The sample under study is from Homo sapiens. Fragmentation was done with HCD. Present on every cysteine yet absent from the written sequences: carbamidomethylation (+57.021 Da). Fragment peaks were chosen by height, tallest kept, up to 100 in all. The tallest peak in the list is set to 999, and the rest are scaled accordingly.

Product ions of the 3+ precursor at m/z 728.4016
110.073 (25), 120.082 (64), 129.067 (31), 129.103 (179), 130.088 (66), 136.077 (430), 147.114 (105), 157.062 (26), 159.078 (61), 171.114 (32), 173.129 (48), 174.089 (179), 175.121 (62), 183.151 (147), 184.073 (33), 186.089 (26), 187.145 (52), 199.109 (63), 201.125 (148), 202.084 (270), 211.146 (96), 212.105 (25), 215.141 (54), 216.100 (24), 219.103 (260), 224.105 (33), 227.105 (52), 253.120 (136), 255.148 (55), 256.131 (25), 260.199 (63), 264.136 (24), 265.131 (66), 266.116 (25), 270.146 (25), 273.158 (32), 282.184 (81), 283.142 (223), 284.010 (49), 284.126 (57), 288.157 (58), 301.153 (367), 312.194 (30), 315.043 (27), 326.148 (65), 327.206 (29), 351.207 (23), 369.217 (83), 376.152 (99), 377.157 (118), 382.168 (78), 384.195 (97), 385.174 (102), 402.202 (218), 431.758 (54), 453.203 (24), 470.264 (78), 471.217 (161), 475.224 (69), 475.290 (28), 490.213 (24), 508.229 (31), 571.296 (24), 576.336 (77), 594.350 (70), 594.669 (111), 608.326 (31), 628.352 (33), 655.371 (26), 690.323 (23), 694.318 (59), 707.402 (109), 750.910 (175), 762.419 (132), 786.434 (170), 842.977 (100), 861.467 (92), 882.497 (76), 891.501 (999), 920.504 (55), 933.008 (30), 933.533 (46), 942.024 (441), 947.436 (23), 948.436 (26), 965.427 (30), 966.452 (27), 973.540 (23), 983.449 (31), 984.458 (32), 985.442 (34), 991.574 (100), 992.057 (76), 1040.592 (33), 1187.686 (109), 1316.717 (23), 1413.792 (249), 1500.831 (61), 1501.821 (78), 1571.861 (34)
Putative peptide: NSVTPLASPEPTKKPRINSF (99%)
Calculated monoisotopic mass: 2182.1746 Da
Explained intensity: 60%
Backbone bonds with an ion: 10 of 19
Source protein: 6-phosphofructo-2-kinase/fructose-2,6-bisphosphatase 3 (PFKFB3, Q16875)
Neutral mass: 2182.183 Da
Labelled peaks: 253.120 [y2]; 1187.686 [y10]; 594.350 [y10(2+)]; 1316.717 [y11]; 1413.792 [y12]; 707.402 [y12(2+)]; 1500.831 [y13]; 750.910 [y13(2+)]; 1571.861 [y14]; 786.434 [y14(2+)]; 842.977 [y15(2+)]; 891.501 [y16(2+)]; 942.024 [y17(2+)]; 628.352 [y17(3+)]; 991.574 [y18(2+)]; 202.084 [b2]; 301.153 [b3]; 402.202 [b4]; 882.497 [y16-18(2+)]; 933.008 [y17-18(2+)]; 184.073 [b2-18]; 283.142 [b3-18]; 284.126 [b3-17]; 384.195 [b4-18]; 385.174 [b4-17]; 174.089 [a2]; 273.158 [a3]; 159.078 [internal-AS]; 171.114 [internal-TP-28]; 173.129 [internal-VT-28]; 183.151 [internal-PL-28]; 199.109 [internal-TP]; 201.125 [internal-VT]; 211.146 [internal-PL]; 227.105 [internal-PE]; 256.131 [internal-ASP]; 270.146 [internal-SVT-18]; 282.184 [internal-PLA]; 288.157 [internal-SVT]; 312.194 [internal-TPL]; 327.206 [internal-PTK]; 369.217 [internal-PLAS]; 120.082 [immonium F]